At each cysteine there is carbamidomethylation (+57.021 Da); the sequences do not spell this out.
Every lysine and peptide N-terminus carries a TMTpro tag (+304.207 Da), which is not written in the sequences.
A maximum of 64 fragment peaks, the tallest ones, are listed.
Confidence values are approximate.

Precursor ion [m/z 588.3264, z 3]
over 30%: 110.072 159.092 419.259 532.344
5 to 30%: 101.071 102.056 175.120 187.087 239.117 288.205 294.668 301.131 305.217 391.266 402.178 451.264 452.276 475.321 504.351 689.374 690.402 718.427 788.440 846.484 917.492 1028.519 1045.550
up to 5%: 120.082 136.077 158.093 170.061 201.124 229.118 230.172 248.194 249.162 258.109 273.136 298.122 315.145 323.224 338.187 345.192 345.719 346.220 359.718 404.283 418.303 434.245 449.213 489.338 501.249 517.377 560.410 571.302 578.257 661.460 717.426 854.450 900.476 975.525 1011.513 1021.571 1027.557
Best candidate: NLWQEVTHYLR
Chance of being right: 0.99
PTMs: only the fixed ones
Theoretical neutral mass: 1761.9487 Da
Matched intensity: 83%
Backbone bonds with an ion: 10 of 10
Protein: Oxysterol-binding protein-related protein 10 (Osbpl10, S4R1M9)
Observed mass: 1761.957 Da
Stretches of unproven order: none
Peaks accounted for: 101.071 is imm. Q; 102.056 is imm. E; 110.072 is imm. H; 136.077 is imm. Y; 158.093 is y1-NH3; 159.092 is imm. W; 175.120 is y1; 201.124 is internal VT; 229.118 is internal EV; 239.117 is internal TH; 258.109 is internal QE; 273.136 is internal HY-CO; 288.205 is y2; 294.668 is y4^2; 301.131 is internal HY; 305.217 is cleaved tag; 315.145 is internal WQ; 345.192 is y5^2; 391.266 is a1; 402.178 is internal THY; 419.259 is b1; 434.245 is y3-NH3; 451.264 is y3; 501.249 is internal VTHY; 504.351 is a2; 532.344 is b2; 571.302 is y4-NH3; 689.374 is y5; 718.427 is b3; 788.440 is y6; 846.484 is b4; 917.492 is y7; 975.525 is b5; 1028.519 is y8-NH3; 1045.550 is y8

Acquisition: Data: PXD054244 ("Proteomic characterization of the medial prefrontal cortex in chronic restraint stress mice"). The sample is from Mus musculus. Recorded for this sample: material: medial prefrontal cortex. The peptides come from proteins digested with trypsin. Instrument: Orbitrap Fusion Lumos.